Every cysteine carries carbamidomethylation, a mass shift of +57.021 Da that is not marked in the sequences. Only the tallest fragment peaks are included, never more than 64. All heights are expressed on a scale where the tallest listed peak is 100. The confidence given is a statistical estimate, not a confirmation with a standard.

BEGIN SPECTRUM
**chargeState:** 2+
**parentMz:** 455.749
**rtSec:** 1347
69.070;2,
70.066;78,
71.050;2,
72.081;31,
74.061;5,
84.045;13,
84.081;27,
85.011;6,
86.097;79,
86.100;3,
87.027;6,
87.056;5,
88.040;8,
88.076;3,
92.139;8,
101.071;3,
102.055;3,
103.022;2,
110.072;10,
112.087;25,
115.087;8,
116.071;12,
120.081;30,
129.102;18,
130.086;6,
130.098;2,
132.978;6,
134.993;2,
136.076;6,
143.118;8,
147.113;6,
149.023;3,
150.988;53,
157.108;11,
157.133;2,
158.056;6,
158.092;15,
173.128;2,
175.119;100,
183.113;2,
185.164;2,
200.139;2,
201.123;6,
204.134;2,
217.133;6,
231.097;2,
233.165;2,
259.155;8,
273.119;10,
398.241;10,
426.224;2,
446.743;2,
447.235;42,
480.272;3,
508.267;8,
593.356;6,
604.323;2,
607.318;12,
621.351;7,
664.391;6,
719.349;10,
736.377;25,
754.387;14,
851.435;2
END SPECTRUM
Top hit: RFGFLDR
Match probability: 0.99
Competing matches: n/a
Modifications: none
Molecular formula: C42H63N13O10
Calculated monoisotopic mass: 909.4821 Da
Intensity explained: 51%
Backbone bonds with an ion: 5 of 6
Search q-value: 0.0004
Source protein: Alcohol dehydrogenase, iron-dependent (adhE, C7GES6)
Taxon: Roseburia intestinalis
Neutral mass: 909.483 Da
Order taken from the database: G3-F4
Peak annotations: 175.119 y1 +R, 607.318 y5, 754.387 y6 +F, 508.267 b4, 621.351 b5 +L, 736.377 b6 +D, 157.108 y1-H2O, 158.092 y1-NH3, 273.119 y2-NH3, 604.323 b5-NH3, 719.349 b6-NH3, 480.272 a4, 593.356 a5, 446.743 prec-H2O^2, 447.235 prec-NH3^2, 86.097 immonium L/I, 88.040 immonium D, 112.087 immonium R-NH3, 120.081 immonium F

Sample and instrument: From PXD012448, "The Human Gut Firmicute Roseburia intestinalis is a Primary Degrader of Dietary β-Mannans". The sample is from Roseburia intestinalis L1-82. Mid-exponential cultures; bead-beating lysis, TCA precipitation, SDS-PAGE cut into five slices, in-gel tryptic digestion, C18 ZipTip desalting; nanoLC-MS/MS on Q Exactive; MaxQuant label-free quantification. The sample: strain: L1-82; genome: PRJNA30005; medium: YCFA with 0.5% acetylated galactoglucomannan; time: mid-exponential phase. For digestion, trypsin was used. Fragmentation: HCD; instrument: Q Exactive.